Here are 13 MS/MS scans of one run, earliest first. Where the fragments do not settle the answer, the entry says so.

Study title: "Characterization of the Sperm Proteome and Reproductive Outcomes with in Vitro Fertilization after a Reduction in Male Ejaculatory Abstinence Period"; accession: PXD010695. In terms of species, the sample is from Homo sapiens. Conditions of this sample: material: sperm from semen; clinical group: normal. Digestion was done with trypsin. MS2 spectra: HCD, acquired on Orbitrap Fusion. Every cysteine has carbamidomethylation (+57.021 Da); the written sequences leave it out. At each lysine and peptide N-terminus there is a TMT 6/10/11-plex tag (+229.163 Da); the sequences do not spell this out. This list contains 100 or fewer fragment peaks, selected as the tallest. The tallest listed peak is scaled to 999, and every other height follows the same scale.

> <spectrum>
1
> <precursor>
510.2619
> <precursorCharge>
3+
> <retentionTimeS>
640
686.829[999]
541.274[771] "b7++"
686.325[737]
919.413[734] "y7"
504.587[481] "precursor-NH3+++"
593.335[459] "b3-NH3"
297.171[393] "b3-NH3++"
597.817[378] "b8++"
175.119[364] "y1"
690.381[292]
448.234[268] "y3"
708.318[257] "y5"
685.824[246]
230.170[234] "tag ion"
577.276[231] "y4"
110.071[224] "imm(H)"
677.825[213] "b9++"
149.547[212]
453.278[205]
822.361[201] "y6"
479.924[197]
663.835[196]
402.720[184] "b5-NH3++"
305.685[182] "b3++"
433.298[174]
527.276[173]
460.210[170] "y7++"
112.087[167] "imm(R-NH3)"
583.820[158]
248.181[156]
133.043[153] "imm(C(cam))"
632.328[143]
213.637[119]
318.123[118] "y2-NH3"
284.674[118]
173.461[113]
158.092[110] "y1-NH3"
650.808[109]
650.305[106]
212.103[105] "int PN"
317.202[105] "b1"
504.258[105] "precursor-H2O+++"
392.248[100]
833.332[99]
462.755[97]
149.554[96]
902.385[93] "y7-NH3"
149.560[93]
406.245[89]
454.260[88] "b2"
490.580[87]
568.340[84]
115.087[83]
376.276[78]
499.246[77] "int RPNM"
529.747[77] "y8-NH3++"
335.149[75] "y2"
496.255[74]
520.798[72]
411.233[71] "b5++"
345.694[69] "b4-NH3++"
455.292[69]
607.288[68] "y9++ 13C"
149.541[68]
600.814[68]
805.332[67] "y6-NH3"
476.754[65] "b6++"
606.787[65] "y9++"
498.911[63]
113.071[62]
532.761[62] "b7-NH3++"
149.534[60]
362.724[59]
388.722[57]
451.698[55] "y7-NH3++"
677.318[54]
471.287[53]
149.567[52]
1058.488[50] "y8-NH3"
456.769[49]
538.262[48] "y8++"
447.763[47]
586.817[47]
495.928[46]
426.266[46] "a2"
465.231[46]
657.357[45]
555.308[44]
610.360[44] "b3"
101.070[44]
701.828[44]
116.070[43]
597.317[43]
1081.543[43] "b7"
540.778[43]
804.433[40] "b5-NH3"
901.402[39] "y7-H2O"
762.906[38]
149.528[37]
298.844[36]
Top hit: SHRPNMELCR
Est. probability: 99%

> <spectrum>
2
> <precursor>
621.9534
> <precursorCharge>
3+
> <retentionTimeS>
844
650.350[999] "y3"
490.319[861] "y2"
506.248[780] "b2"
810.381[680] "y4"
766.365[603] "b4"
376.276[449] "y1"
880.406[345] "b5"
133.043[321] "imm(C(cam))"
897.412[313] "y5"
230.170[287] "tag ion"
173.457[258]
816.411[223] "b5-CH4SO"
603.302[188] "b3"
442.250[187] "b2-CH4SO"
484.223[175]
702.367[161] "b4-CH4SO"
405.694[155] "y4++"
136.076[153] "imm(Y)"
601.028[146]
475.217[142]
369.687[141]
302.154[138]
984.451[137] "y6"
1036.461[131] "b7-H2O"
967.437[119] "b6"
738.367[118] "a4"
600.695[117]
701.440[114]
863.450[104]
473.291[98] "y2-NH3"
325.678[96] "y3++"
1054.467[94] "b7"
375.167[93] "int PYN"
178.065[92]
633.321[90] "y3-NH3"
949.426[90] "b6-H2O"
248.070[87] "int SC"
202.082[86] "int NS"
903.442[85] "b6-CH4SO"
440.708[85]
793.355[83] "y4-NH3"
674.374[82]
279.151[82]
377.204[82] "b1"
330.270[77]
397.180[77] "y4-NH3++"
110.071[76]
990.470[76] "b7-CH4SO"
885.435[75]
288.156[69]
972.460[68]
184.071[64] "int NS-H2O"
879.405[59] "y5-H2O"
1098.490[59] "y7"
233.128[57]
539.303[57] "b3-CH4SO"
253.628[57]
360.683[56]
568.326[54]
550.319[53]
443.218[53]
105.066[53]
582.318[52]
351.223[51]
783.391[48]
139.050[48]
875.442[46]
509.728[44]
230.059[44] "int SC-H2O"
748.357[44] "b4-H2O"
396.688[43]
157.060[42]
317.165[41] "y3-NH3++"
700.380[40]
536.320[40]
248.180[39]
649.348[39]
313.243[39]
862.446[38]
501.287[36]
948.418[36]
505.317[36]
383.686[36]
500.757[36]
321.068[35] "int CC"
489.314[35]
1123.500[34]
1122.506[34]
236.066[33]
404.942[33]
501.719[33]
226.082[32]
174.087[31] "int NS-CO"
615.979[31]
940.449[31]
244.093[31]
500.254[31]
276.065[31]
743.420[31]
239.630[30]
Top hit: M(+15.99)EPYNSSCCNK
Est. probability: 99%

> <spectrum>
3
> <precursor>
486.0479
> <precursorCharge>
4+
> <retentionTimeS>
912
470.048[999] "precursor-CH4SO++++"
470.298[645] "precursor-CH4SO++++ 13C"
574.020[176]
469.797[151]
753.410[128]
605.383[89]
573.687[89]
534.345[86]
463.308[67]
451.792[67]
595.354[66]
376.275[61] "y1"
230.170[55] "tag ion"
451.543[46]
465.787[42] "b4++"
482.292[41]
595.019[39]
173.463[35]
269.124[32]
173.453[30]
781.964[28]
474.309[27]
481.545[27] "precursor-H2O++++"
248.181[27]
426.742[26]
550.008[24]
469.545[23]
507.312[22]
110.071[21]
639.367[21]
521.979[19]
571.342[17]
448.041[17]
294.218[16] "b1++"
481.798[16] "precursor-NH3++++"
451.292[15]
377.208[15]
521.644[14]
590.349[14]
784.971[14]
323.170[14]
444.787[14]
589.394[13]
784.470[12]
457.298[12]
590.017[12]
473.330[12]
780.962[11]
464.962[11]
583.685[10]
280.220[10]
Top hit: KVEDM(+15.99)MKK
Est. probability: 45%
Alternatives: KVEDMM(+15.99)KK [45%]
Too few site-determining ions to place the modification firmly.
Apparently also in the isolation window: SPAPGNVAASK, charge 3, m/z 486.29; its peaks: 463.308 y2, 534.345 y3, 605.383 y4, 639.367 b5, 753.410 b6

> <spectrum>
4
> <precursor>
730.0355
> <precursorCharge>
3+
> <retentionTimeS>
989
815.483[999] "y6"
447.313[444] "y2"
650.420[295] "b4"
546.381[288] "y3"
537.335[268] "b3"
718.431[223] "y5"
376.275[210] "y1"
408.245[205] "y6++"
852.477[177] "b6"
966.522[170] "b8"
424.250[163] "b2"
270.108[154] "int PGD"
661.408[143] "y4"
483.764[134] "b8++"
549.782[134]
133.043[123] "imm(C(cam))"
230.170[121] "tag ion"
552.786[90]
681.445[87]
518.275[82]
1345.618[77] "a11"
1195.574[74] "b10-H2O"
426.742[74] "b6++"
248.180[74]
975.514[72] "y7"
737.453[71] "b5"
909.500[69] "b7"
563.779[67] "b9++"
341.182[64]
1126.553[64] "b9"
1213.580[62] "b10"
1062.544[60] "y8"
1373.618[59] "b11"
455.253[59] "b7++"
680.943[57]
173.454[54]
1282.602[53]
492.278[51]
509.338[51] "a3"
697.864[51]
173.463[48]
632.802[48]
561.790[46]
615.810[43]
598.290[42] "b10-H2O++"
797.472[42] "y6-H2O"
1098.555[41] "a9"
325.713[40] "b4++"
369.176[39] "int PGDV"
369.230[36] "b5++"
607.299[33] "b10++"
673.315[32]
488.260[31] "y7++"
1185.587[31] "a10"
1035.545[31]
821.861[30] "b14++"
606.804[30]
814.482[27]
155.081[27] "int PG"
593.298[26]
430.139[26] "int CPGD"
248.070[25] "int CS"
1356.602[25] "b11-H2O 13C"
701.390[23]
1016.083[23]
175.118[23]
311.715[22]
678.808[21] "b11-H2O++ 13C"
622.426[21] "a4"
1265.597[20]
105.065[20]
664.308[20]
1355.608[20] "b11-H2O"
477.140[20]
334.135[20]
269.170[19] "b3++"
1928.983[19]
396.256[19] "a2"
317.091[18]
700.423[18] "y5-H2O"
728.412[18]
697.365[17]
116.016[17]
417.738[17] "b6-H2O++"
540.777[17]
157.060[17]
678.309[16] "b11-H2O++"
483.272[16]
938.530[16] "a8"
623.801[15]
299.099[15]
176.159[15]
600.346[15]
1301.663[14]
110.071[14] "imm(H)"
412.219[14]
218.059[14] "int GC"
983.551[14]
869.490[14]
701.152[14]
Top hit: GHIISDGGCSCPGDVAK
Est. probability: 99%

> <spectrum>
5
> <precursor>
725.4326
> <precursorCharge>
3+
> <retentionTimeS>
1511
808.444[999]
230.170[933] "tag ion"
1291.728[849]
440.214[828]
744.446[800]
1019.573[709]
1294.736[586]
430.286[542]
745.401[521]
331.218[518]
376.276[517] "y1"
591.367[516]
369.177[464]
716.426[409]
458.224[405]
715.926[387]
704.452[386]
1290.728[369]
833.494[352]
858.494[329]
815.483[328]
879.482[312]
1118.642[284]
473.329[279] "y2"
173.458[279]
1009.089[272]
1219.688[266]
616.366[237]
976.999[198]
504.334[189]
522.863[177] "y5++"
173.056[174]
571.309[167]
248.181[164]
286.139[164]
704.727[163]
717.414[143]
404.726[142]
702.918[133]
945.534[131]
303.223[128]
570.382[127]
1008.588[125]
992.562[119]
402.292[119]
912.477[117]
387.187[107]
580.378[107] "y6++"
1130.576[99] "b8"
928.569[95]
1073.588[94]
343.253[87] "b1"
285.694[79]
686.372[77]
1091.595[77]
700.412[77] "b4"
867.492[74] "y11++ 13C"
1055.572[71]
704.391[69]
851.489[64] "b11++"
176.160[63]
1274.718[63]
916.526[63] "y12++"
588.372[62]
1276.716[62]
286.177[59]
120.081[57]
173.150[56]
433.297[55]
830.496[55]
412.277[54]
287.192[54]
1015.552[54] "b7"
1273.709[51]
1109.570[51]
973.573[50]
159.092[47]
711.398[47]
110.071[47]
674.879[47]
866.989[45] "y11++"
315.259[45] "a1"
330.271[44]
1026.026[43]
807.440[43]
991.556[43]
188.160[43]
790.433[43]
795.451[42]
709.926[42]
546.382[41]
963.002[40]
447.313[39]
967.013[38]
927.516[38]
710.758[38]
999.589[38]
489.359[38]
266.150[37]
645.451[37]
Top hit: LVEEVTDDKTLPK
Est. probability: 90%
Apparently also in the isolation window: TVWEISQK, charge 2, m/z 724.93; its peaks: 430.286 b2, 504.334 y2, 591.367 y3, 616.366 b3, 704.452 y4, 833.494 y5, 858.494 b5, 1019.573 y6, 1073.588 b7, 1118.642 y7

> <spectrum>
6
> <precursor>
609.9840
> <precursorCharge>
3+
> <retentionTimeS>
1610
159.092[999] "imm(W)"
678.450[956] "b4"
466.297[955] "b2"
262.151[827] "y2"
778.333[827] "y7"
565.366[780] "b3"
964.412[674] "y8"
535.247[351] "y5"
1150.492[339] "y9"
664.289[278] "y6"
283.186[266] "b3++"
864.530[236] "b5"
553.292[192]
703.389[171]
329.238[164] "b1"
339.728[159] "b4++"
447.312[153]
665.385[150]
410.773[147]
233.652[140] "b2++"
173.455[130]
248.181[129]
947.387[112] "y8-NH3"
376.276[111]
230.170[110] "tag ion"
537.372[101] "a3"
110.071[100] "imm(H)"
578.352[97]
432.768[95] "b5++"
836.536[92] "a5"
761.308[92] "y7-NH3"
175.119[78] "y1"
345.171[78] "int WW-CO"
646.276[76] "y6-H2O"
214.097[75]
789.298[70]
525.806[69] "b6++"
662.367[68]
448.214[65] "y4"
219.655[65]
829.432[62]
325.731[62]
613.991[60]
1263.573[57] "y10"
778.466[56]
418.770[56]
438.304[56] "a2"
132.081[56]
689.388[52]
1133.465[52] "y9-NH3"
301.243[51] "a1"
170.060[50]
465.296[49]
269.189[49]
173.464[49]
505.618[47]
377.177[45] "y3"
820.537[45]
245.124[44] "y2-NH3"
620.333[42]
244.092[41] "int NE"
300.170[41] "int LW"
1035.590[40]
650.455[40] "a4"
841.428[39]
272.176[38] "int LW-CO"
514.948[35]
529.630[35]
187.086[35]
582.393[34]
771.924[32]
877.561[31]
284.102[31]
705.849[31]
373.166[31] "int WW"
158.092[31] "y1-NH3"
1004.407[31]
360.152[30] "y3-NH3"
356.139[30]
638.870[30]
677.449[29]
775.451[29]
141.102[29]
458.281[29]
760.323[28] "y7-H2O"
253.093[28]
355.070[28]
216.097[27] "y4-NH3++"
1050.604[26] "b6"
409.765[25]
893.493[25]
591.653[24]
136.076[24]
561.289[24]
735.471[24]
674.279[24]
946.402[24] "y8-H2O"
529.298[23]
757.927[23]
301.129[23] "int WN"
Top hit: VHVLWWNESADSR
Est. probability: 99%

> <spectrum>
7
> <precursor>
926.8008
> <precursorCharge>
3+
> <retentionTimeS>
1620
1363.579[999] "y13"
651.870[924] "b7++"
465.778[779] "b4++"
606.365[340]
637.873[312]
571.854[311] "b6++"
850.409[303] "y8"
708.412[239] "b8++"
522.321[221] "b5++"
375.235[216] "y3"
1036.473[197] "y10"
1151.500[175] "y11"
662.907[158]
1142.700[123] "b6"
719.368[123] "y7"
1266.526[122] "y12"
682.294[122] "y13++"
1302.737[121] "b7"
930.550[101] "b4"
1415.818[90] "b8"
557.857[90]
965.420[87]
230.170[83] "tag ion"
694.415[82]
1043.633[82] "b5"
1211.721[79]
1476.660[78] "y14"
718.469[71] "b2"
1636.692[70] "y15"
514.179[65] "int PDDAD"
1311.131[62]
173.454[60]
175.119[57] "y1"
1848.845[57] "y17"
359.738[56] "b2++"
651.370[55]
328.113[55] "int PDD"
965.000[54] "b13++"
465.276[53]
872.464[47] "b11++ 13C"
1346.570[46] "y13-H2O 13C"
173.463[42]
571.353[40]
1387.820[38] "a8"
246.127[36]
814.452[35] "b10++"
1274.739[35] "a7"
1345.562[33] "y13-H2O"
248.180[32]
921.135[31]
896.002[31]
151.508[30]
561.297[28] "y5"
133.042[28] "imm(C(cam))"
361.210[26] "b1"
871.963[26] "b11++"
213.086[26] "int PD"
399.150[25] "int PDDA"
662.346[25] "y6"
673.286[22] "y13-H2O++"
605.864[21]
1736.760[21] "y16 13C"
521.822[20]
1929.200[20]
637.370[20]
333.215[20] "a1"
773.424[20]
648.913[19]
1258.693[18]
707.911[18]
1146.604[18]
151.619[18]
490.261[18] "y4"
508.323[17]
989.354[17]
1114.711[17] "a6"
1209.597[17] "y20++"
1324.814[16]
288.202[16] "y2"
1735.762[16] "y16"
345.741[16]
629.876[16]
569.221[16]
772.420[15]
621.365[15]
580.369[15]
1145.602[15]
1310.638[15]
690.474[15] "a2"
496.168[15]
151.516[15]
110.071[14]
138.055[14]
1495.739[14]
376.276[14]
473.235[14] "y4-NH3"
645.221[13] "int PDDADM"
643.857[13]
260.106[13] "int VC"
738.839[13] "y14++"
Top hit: MKPDIVCIPDDADMGTADSLR
Est. probability: 99%

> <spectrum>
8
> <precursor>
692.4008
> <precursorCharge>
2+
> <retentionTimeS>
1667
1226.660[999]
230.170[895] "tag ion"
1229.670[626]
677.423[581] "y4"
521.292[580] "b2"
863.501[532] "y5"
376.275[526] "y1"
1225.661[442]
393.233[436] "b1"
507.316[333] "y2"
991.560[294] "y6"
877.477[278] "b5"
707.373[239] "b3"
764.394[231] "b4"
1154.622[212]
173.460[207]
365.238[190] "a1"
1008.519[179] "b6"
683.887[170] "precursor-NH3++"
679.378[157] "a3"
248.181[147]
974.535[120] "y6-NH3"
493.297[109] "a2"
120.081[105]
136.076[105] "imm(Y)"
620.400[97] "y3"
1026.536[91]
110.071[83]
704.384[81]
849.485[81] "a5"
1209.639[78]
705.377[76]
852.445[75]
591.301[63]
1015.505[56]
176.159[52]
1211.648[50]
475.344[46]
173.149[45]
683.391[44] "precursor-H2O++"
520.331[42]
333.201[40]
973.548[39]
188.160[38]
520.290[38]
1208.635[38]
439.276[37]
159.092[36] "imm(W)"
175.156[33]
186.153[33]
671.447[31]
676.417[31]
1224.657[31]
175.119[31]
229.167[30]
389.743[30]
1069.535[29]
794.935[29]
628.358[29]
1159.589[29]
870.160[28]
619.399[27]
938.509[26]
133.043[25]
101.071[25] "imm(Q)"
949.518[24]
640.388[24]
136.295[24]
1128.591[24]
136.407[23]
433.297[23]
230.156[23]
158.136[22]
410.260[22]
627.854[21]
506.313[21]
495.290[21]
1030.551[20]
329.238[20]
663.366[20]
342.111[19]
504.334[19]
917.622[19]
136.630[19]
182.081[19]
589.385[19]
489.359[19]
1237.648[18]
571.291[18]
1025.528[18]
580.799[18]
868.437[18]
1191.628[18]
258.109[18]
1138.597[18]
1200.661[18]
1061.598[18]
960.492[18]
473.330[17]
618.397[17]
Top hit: YQWGIMK
Est. probability: 99%
Apparently also in the isolation window: YAPSGFYIASGDVSGK, charge 3, m/z 693.04; its peaks: 433.297 y2, 520.331 y3, 619.399 y4, 705.377 b5, 852.445 b6, 949.518 y8, 1015.505 b7, 1128.591 b8, 1225.661 y10

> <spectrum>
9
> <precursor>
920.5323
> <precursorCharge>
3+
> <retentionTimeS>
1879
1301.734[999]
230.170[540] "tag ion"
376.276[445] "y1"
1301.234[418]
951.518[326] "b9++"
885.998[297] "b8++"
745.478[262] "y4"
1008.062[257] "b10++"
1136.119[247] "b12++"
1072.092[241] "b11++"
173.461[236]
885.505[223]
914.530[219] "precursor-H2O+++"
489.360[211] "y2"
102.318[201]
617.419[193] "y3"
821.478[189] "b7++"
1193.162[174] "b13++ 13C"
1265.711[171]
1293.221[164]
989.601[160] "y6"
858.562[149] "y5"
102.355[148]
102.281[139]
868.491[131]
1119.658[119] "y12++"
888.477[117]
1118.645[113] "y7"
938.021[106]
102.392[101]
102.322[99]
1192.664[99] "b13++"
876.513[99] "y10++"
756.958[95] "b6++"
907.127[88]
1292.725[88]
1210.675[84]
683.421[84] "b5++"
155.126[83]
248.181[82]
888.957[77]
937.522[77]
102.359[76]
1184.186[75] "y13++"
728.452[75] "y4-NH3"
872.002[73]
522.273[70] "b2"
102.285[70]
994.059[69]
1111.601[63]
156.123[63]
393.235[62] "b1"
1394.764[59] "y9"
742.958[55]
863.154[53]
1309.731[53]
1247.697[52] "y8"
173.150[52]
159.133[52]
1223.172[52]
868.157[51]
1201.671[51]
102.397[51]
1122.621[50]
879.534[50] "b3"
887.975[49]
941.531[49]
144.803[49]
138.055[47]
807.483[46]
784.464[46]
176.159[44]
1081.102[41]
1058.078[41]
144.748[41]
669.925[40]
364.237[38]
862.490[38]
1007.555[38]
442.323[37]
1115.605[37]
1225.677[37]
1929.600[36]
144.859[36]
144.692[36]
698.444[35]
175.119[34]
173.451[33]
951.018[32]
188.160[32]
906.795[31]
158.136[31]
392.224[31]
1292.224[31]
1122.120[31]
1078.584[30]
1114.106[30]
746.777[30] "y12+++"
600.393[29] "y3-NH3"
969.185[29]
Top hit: YEKEKFEEMIQQIK
Est. probability: 99%

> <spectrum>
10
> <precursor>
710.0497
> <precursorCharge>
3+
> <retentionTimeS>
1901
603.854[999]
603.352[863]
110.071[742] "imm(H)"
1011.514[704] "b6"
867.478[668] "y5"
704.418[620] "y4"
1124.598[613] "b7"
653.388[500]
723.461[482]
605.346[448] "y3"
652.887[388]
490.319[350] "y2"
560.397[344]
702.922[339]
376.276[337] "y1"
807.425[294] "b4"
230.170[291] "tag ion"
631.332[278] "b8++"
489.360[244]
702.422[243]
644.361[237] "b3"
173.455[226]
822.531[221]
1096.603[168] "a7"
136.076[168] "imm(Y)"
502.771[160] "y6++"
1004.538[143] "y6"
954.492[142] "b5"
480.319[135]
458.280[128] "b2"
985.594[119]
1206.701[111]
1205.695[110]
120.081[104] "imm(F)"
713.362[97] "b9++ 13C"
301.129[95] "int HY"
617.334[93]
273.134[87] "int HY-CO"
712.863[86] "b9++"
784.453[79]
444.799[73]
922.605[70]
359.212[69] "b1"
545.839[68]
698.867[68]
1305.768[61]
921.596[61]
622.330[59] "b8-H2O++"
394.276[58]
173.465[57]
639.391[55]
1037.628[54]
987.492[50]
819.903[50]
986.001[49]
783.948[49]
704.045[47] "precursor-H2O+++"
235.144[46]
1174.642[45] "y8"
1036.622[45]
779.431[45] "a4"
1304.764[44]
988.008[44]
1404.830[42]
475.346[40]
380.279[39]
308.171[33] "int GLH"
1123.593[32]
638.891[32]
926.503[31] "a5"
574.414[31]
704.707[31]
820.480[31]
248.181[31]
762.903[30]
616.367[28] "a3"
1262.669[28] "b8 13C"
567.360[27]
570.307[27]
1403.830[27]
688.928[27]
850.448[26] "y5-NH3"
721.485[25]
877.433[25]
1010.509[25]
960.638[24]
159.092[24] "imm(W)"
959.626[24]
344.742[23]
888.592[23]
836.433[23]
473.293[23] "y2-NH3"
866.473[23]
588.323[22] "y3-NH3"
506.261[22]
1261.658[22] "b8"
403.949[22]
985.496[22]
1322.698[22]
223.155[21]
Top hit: EVWYFGLHYVDNK
Est. probability: 99%
Apparently also in the isolation window: KTVTAMDVVYALK, charge 3, m/z 709.43; its peaks: 489.360 y2, 560.397 y3, 723.461 y4, 822.531 y5, 888.592 b4, 921.596 y6, 959.626 b5, 1036.622 y7, 1205.695 b7, 1304.764 b8, 1403.830 b9

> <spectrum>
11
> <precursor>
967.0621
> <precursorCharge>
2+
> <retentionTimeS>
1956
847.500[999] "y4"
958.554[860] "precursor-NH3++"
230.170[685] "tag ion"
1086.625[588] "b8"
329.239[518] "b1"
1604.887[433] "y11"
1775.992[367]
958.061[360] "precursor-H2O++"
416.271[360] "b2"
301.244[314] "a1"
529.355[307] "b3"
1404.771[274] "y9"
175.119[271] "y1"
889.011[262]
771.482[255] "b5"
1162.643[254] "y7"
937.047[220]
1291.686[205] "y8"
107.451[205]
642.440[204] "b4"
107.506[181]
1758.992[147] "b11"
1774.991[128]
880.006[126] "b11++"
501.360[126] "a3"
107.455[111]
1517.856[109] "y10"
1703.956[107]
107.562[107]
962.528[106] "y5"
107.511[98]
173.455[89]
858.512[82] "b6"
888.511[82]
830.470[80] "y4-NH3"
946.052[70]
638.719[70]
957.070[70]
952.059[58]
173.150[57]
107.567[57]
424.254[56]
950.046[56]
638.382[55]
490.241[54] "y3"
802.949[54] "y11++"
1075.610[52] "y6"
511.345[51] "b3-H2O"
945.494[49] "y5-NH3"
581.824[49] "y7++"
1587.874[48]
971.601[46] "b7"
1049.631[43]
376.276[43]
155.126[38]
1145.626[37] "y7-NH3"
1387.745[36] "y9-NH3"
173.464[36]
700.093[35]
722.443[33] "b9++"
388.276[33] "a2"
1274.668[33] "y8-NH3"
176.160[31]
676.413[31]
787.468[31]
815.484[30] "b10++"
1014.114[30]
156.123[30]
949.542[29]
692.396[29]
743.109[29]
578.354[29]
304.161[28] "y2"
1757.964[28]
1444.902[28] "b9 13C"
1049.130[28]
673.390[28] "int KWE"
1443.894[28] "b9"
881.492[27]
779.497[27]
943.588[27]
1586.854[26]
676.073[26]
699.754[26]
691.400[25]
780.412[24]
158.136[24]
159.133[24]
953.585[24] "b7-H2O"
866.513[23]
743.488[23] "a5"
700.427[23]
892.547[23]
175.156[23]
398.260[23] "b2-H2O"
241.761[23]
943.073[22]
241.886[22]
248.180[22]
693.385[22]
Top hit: VSILESLDKWER
Est. probability: 99%

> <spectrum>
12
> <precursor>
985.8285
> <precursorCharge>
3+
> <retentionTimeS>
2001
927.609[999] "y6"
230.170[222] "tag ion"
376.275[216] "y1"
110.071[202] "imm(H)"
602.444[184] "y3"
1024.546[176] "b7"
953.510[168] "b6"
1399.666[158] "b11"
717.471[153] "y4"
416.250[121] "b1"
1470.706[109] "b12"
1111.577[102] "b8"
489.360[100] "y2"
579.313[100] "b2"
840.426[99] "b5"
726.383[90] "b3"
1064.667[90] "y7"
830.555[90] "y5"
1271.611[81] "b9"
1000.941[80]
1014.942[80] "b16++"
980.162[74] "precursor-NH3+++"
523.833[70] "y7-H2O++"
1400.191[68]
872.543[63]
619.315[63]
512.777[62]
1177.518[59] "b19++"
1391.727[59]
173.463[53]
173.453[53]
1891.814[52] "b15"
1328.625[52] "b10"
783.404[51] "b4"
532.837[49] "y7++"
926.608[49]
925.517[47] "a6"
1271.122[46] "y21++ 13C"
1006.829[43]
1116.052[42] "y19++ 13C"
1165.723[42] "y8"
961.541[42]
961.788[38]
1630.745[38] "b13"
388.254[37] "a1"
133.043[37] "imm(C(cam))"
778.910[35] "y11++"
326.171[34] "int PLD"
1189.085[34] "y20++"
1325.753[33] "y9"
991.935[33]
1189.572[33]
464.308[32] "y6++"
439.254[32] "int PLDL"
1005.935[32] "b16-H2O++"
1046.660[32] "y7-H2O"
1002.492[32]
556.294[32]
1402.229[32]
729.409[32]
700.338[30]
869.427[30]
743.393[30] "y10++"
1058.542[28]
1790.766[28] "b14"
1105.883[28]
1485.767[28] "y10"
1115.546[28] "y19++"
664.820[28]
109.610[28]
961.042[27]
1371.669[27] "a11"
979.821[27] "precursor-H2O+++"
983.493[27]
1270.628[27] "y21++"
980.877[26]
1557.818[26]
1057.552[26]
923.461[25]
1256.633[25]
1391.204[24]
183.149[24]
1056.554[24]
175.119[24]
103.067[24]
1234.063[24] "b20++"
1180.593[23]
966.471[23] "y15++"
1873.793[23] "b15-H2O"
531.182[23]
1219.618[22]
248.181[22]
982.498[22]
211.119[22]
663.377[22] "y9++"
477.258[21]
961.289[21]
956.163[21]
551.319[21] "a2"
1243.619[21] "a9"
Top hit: WYFGGLASCGAACCTHPLDLLK
Est. probability: 99%

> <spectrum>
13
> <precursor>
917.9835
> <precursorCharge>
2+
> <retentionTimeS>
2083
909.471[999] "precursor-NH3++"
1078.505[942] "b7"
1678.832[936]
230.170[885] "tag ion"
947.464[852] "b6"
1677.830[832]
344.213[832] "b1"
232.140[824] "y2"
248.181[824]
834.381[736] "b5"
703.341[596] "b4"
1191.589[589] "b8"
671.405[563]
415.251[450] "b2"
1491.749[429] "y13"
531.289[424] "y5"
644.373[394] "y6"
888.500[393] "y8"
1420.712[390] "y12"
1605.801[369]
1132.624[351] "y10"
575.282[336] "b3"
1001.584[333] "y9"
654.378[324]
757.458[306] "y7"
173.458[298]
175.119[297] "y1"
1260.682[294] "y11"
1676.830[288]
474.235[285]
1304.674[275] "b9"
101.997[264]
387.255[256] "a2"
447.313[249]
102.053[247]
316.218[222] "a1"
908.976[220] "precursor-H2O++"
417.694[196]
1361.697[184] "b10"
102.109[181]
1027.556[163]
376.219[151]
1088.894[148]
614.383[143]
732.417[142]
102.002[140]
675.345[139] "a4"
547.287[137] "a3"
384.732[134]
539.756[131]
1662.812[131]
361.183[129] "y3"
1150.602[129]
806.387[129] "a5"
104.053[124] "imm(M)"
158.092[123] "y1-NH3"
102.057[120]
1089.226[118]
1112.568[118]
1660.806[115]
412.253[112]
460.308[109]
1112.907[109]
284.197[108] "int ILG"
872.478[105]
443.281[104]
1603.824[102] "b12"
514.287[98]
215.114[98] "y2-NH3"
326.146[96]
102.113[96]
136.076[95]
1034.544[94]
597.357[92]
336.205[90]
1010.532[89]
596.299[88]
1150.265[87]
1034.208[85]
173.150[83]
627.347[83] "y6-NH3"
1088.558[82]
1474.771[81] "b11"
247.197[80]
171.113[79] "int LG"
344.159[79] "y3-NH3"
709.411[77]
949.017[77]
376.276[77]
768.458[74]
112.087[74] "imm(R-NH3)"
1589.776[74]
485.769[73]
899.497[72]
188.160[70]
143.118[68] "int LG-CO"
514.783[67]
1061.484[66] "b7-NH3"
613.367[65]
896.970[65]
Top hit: NACQMLMILGLEGR
Est. probability: 99%